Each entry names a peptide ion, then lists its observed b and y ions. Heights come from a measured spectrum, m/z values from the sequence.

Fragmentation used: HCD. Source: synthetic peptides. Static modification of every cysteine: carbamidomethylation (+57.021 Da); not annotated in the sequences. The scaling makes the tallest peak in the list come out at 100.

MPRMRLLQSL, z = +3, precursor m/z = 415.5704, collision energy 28
132.1019	40	y1
219.1339	20	y2
336.6753	6	b5^2+
385.2016	2	b3
393.2173	5	b6^2+
449.7593	33	b7^2+
460.2766	4	y4
513.7886	100	b8^2+
557.3046	88	b9^2+

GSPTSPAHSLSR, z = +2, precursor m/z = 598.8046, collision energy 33
145.0608	3	b2
175.1190	5	y1
242.1135	3	b3
262.1510	2	y2
335.6852	2	y6^2+
343.1612	3	b4
375.2350	2	y3
384.2116	21	y7^2+
427.7276	30	y8^2+
430.1932	4	b5
462.2671	13	y4
478.2514	8	y9^2+
526.7778	88	y10^2+
570.2938	5	y11^2+
599.3260	30	y5
670.3631	8	y6
735.3420	1	b8
767.4158	100	y7
854.4479	41	y8
935.4581	1	b10
955.4955	27	y9
1022.4902	1	b11
1052.5483	11	y10

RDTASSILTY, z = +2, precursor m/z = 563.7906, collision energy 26
182.0812	25	y1
283.1288	58	y2
366.1878	11	b7^2+
396.2129	6	y3
422.7298	17	b8^2+
444.2201	1	b4
473.2536	37	b9^2+
531.2521	2	b5
618.2842	13	b6
731.3682	68	b7
844.4523	100	b8
945.5000	24	b9

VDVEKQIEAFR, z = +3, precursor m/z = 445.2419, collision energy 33
175.1190	40	y1
215.1026	71	b2
314.1711	42	b3
322.1874	15	y2
393.2245	52	y3
446.2560	52	y7^2+
510.7773	21	y8^2+
522.2671	63	y4
560.3115	40	y9^2+
617.8250	74	y10^2+
635.3511	86	y5
699.3672	12	b6
763.4097	100	y6
891.5047	33	y7
1020.5472	24	y8

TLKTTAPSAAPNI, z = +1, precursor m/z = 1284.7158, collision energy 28
246.1448	1	y2
343.1976	37	y3
343.2340	2	b3
414.2347	4	y4
444.2816	3	b4
545.3293	3	b5
616.3665	29	b6
669.3566	91	y7
713.4192	4	b7
740.3937	19	y8
800.4512	6	b8
841.4414	5	y9
871.4883	25	b9
942.5255	100	b10
1039.5782	3	b11
1070.5841	9	y11
1153.6212	9	b12

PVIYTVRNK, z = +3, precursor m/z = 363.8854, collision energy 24
147.1128	37	y1
197.1284	39	b2
310.2125	13	b3
390.7218	45	y6^2+
417.2568	9	y3
447.2638	100	y7^2+
496.7980	51	y8^2+
516.3253	17	y4
574.3235	7	b5
617.3729	52	y5
780.4363	76	y6

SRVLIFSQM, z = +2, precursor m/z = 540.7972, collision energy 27
150.0583	40	y1
278.1169	16	y2
285.1921	3	b5^2+
343.2088	4	b3
358.7263	14	b6^2+
365.1489	14	y3
402.2423	12	b7^2+
456.2929	21	b4
466.2716	5	b8^2+
512.2173	11	y4
569.3770	100	b5
625.3014	4	y5
716.4454	97	b6
803.4774	41	b7
931.5359	64	b8